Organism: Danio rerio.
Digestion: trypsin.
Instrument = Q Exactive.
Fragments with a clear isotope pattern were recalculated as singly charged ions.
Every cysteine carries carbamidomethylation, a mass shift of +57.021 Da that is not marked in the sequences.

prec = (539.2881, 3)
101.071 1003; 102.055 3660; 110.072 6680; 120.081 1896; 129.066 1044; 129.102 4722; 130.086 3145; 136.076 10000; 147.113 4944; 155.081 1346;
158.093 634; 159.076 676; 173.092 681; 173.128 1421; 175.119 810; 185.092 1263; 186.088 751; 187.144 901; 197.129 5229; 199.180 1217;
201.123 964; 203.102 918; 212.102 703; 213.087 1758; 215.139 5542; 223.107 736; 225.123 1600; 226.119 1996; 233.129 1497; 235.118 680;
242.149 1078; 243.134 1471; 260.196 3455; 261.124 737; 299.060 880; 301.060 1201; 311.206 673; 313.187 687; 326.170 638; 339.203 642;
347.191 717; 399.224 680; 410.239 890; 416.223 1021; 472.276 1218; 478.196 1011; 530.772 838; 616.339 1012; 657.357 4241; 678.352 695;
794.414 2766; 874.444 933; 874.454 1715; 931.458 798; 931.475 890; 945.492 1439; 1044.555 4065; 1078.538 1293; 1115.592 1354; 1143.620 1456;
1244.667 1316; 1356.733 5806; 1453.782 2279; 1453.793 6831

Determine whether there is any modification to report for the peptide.
Negative.

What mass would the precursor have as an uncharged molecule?
1614.842 Da; that is (m/z − 1.00728) times 3.

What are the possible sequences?
ELETVVAHQHPDLK, 99%

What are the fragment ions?
H immonium = 110.072, a2 = 215.139, y1 = 147.113, y1-H2O = 129.102, y9 = 1044.555, a1 = 102.055, y2 = 260.196, y1-NH3 = 130.086, y7 = 874.454, b2-H2O = 225.123, b2 = 243.134, y10 = 1143.620, y8 = 945.492, y11 = 1244.667, y4 = 472.276, Q immonium = 101.071, y12-H2O++ = 678.352, PDL internal = 326.170

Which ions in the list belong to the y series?
y1, y2, y4, y7, y8, y9, y10 and y11.

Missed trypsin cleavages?
No site was missed.

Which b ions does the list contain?
b2.